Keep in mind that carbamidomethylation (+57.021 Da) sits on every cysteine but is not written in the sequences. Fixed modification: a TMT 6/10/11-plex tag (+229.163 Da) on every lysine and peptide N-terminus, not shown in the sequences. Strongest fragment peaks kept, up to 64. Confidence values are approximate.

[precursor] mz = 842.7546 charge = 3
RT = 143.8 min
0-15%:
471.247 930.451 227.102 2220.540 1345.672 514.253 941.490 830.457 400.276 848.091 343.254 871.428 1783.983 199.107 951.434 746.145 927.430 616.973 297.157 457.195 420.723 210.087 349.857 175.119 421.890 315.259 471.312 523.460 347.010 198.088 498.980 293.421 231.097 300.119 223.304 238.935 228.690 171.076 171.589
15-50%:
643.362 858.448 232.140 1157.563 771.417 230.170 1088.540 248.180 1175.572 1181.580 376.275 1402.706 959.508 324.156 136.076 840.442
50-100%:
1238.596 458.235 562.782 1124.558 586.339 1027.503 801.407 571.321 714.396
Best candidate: LGADGAGSTESLGGPPETELPEGR [99%]
Chemical formula: C103[13C]4H173N28[15N]O41 | Monoisotopic mass: 2525.2448 Da | Precursor error: -1.1 ppm | Backbone bonds with an ion: 21 of 23 | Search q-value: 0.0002 | Protein: Coiled-coil domain-containing protein 88B (CCDC88B, A6NC98)
Interpreted peaks: 1238.596: y12 | 458.235: y4 | 562.782: y10++ | 1124.558: y10 | 586.339: b4 | 1027.503: y9 | 801.407: y7 | 571.321: y5 | 714.396: b6 | 643.362: b5 | 858.448: b8 | 232.140: y2 | 1157.563: b11-H2O | 771.417: b7 | 230.170: tag ion | 1088.540: b10 | 1175.572: b11 | 1181.580: y11 | 1402.706: b14 | 959.508: b9 | 324.156: int. PPE | 840.442: b8-H2O | 930.451: y8 | 227.102: int. PE | 1345.672: b13 | 514.253: y9++ | 941.490: b9-H2O | 830.457: a8 | 400.276: b2 | 343.254: b1 | 199.107: int. PE-CO | 457.195: int. PETE | 175.119: y1 | 315.259: a1 | 471.312: b3 | 231.097: int. TE

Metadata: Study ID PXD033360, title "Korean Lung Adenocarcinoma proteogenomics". The sample was obtained from Homo sapiens. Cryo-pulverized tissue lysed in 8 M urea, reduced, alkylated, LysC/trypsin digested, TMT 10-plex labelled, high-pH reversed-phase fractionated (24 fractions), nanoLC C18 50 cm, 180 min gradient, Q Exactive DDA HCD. Experimental condition: material: lung tissue; clinical group: never-smoker lung adenocarcinoma without EGFR or ALK alteration; extract: tryptic peptides, high-pH reversed-phase fraction, global proteome; fraction: 13. Proteins were subjected to digestion with trypsin. Spectra from Q Exactive, fragmentation method HCD.